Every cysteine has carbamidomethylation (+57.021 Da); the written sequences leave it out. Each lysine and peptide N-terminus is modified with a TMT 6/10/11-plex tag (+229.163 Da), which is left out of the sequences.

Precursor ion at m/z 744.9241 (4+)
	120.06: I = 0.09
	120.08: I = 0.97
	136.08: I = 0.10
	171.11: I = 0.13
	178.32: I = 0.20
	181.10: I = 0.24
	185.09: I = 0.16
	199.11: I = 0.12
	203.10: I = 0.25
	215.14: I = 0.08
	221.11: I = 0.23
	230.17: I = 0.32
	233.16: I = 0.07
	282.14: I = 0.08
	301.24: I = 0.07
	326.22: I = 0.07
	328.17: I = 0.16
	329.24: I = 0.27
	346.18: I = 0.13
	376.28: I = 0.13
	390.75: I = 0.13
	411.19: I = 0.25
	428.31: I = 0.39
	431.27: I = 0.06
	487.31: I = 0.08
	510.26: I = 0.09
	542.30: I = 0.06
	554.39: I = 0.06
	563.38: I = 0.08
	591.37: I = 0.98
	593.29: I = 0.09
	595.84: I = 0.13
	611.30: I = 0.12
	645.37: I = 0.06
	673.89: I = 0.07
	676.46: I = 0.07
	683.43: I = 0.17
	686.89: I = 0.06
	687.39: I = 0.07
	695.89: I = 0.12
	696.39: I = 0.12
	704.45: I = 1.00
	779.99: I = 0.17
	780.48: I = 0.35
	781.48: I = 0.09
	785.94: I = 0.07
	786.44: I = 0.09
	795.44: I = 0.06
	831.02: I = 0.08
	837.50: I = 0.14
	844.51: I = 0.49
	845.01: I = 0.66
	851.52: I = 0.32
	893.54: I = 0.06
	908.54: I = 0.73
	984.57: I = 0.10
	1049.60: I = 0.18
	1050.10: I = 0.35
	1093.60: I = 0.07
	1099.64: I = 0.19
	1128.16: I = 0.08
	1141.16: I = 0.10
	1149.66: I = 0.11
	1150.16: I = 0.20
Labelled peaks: {"120.06": "y1 +T", "221.11": "y2 +T", "329.24": "b1 +V", "428.31": "b2 +V", "591.37": "b3 +Y", "704.45": "b4 +I", "851.52": "b5 +F", "908.54": "b6 +G", "779.99": "b10++", "844.51": "b11++ +E", "1049.60": "b15++", "1149.66": "b17++ +VT", "203.10": "y2-H2O", "301.24": "a1", "563.38": "a3", "676.46": "a4", "171.11": "internal PT-CO", "181.10": "internal PT-H2O", "199.11": "internal PT", "215.14": "internal LT", "328.17": "internal PTF-H2O", "346.18": "internal PTF", "411.19": "internal PPTD", "487.31": "internal KE", "510.26": "internal PPTDV", "554.39": "internal PVK", "611.30": "internal PPTDVT", "683.43": "internal PVKE", "780.48": "internal PPVKE", "120.08": "immonium F", "136.08": "immonium Y", "230.17": "whole tag", "845.01": "b11++ isotope", "1050.10": "b15++ isotope", "1150.16": "b17++ isotope"}
Interpretation: VVYIFGPPVKEPPTDVTPTFLTT (prob. 99%)
Formula: C137[13C]8H224N26[15N]2O38 | Explained intensity: 78% | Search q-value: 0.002 | Source protein: GMP synthase [glutamine-hydrolyzing] (GMPS, P49915) | Observed mass: 2975.667 Da

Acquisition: Species sampled: Homo sapiens. Recorded for this sample: material: cultured cells. Proteins were proteolysed with trypsin. The mass spectrometer used was Orbitrap Fusion Lumos, with HCD as the fragmentation method.